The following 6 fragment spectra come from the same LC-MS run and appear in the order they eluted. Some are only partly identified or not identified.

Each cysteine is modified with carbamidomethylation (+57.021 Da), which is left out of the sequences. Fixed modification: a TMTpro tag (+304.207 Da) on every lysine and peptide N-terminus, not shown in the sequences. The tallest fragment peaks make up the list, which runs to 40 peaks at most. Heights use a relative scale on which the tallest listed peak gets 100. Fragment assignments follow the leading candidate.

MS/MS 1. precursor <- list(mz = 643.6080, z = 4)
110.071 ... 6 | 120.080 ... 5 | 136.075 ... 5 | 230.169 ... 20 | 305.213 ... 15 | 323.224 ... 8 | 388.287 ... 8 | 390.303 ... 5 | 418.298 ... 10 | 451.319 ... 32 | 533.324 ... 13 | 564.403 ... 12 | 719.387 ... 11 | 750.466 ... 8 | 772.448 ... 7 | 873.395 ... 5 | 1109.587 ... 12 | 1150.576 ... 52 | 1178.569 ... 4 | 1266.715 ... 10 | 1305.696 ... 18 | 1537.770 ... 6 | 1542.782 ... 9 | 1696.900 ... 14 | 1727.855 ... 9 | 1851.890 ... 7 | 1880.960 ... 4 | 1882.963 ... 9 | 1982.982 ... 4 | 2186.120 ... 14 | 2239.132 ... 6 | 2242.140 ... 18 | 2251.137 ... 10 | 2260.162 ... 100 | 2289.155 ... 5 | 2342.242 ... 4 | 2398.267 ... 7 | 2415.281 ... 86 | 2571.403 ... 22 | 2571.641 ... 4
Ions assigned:
- y1 +K, 451.32
- y2 +L, 564.40
- y4 +GE, 750.47
- y9, 1305.70
- b1 +I, 418.30
- b2 +D, 533.32
- b4 +AD, 719.39
- b6 +KD, 1266.72
- a1, 390.30
- parent, 2571.40
- immonium F, 120.08
- tag ion, 305.21
Peptide: IDADKDGFVTEGELK plus a sodium ion in place of a proton (+21.982 Da), site not determined
Estimated confidence: good
Runners-up: none
Protein match: Calumenin (Calu, Q6XLQ8)
Organism: Mus musculus

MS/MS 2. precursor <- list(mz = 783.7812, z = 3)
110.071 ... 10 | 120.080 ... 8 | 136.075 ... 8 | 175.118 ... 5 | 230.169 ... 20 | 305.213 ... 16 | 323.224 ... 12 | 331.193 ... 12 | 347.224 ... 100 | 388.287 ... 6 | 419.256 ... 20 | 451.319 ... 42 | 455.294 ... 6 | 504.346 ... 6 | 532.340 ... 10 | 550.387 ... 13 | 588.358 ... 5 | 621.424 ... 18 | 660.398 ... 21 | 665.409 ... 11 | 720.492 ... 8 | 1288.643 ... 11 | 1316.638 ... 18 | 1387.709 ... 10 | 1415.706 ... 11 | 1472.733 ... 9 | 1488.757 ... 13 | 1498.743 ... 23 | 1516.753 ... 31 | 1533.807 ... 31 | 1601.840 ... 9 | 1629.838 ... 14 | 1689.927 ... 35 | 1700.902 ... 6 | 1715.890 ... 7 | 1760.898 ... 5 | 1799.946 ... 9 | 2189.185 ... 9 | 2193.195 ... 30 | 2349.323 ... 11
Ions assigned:
- y1 +K, 451.32
- y2 +V, 550.39
- y3 +A, 621.42
- y4 +V, 720.49
- y13, 1689.93
- b1 +N, 419.26
- b2 +L, 532.34
- b3 +Q, 660.40
- b9, 1316.64
- b10 +V, 1415.71
- b11 +T, 1516.75
- b12 +L, 1629.84
- b14 +VA, 1799.95
- b11-H2O, 1498.74
- a2, 504.35
- a9, 1288.64
- a10, 1387.71
- a11, 1488.76
- a12, 1601.84
- parent, 2349.32
- immonium Y, 136.08
- tag ion, 305.21
Peptide: NLQPGSEYTVTLVAVK and a sodium ion in place of a proton (+21.982 Da), position not fixed by the fragments
Estimated confidence: good
Runners-up: none
Protein match: Fibronectin (Fn1, P11276)
Organism: Mus musculus

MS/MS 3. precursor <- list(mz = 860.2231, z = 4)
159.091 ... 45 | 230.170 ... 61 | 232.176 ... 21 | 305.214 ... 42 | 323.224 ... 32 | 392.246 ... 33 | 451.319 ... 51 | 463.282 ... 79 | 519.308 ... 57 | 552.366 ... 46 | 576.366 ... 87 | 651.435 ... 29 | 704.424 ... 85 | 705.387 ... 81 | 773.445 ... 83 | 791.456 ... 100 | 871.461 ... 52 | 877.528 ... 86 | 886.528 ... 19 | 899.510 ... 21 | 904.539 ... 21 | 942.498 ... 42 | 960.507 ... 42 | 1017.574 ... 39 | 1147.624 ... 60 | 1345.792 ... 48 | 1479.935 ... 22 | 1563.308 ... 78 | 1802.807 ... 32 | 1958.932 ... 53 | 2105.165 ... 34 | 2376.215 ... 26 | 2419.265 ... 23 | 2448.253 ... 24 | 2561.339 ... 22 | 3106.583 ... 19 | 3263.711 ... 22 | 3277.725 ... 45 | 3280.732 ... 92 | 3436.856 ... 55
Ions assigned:
- y1 +K, 451.32
- y2 +T, 552.37
- y3 +V, 651.44
- y5 +PE, 877.53
- y8 +GKL, 1479.94
- y13++, 1017.57
- y14 +A, 2105.17
- b1 +S, 392.25
- b2 +A, 463.28
- b3 +L, 576.37
- b4 +Q, 704.42
- b5 +S, 791.46
- b6 +I, 904.54
- b8 +NE, 1147.62
- b15, 1958.93
- b17 +GK, 2448.25
- b18 +L, 2561.34
- b5-H2O, 773.45
- b6-H2O, 886.53
- immonium W, 159.09
- tag ion, 305.21
Peptide: SALQSINEWASQTTDGKLPEVTK plus a sodium ion in place of a proton (+21.982 Da), site not determined
Estimated confidence: good
Runners-up: none
Protein match: Serpin H1 (Serpinh1, P19324)
Organism: Mus musculus

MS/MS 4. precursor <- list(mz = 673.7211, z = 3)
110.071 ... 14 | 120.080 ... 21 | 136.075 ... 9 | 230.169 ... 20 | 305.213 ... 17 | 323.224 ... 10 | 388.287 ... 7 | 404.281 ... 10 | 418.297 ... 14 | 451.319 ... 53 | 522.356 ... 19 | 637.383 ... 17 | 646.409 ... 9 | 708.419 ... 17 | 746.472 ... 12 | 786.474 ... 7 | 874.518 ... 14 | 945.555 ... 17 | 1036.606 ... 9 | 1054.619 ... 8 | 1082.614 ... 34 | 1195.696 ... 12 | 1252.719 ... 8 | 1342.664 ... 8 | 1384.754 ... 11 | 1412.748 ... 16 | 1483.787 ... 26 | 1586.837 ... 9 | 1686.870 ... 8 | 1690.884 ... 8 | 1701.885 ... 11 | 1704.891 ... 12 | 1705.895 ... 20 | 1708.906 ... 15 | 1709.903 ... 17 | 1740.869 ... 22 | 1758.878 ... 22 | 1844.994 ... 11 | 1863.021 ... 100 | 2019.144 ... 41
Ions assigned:
- y1 +K, 451.32
- b1 +V, 404.28
- b9, 1342.66
- parent, 2019.14
- tag ion, 305.21
Peptide: VDELTTDLEILK, carrying a sodium ion in place of a proton (+21.982 Da) at an undetermined site
Estimated confidence: tentative
Runners-up: none

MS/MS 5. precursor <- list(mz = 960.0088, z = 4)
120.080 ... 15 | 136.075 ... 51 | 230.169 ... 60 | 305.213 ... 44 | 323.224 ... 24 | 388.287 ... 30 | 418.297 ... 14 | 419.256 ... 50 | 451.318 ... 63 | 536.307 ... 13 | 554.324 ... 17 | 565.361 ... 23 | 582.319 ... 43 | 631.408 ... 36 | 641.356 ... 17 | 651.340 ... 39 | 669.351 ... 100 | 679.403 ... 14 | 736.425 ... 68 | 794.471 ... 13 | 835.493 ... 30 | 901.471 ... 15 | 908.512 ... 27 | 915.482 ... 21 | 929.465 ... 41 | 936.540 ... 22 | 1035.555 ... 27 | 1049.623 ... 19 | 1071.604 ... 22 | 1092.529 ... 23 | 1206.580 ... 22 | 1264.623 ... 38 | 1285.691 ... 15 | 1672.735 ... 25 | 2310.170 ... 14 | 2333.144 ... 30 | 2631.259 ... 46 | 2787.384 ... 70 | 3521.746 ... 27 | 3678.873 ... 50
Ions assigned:
- y1 +K, 451.32
- y2 +N, 565.36
- y3 +N, 679.40
- y4 +G, 736.43
- y5 +V, 835.49
- y6 +T, 936.54
- y7 +L, 1049.62
- y9 +VD[+21.9819], 1285.69
- b1 +N, 419.26
- b2 +Y, 582.32
- b3 +S, 669.35
- b5 +PY, 929.47
- b6 +Y, 1092.53
- b7 +N, 1206.58
- b3-H2O, 651.34
- a2, 554.32
- a3, 641.36
- a5, 901.47
- immonium Y, 136.08
- tag ion, 305.21
Peptide: NYSPYYNTIDDLKDQIVDLTVGNNK + a sodium ion in place of a proton (+21.982 Da) (site open)
Estimated confidence: good
Runners-up: none
Protein match: Keratin, type I cytoskeletal 9 (KRT9, P35527)
Organism: Homo sapiens

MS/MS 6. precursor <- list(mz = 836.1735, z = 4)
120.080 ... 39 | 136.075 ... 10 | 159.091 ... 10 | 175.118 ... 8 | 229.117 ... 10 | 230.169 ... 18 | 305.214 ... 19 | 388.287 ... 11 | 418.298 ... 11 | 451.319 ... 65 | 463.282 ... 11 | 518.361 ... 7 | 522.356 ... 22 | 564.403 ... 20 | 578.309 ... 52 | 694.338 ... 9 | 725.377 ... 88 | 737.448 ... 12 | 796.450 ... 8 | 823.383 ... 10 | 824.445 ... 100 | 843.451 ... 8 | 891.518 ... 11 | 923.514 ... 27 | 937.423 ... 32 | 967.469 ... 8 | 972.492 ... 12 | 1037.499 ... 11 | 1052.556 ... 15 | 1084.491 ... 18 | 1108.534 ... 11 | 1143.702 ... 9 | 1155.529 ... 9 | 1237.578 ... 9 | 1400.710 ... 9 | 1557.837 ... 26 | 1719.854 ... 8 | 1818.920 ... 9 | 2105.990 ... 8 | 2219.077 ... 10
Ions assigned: none made
Peptide: unassigned

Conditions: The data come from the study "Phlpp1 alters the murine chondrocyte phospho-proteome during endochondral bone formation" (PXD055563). In terms of species, the sample is from Mus musculus. Sample conditions: material: chondrocytes; extract: total protein (unenriched); fraction: 11. Digested with trypsin. Measured on Orbitrap Fusion Lumos.